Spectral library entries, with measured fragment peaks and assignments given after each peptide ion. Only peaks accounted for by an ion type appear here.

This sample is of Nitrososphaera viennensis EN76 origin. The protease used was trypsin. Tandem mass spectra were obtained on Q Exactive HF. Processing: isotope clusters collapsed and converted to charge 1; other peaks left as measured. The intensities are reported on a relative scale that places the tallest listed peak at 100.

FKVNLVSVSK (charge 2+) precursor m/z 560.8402
84.081:21% [imm K-NH3]
86.097:40% [imm L/I]
120.081:17% [imm F]
129.102:100% [y1-H2O]
130.086:7% [y1-NH3]
147.113:16% [y1]
234.145:13% [y2]
276.171:23% [b2]
327.202:9% [internal VNL]
375.240:10% [b3]
420.245:16% [y4]
519.314:8% [y5]
746.440:21% [y7]
845.509:51% [y8]
973.604:20% [y9]
1120.673:18% [precursor]
Conf.: confident